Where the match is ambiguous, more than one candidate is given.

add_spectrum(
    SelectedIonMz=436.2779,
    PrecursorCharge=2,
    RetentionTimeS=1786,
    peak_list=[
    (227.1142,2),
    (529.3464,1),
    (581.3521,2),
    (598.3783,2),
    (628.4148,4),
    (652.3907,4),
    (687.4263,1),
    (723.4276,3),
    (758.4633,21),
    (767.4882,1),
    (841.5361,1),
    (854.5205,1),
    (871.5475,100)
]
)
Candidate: SRVVRAAL (confidence 90%)
Modified residues: none
Elemental formula: C37H70N14O10
Precursor error: +1.5 ppm
Explained intensity: 83%
Cleavages seen: 3 of 7
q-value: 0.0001
Protein's organism: Homo sapiens
Order not shown by the fragments: S1-R2, V4-R5, A6-L8
Fragment ions: 529.35 y5; 628.41 y6; 598.38 b5; 767.49 y7-NH3; 227.11 b2-NH3; 581.35 b5-NH3; 652.39 b6-NH3; 723.43 b7-NH3; 871.55 precursor

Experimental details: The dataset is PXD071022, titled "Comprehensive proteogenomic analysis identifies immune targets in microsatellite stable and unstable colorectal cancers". The specimen is from Homo sapiens. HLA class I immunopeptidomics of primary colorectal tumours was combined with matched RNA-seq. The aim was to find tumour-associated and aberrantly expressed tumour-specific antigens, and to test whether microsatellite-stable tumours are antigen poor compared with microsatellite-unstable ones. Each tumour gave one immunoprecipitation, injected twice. Sample conditions: material: primary tumor tissue (colon); clinical group: colorectal adenocarcinoma; extract: HLA class I peptides (W6/32 immunoprecipitation). The samples were not digested with a protease. The measurements were made on Orbitrap Ascend.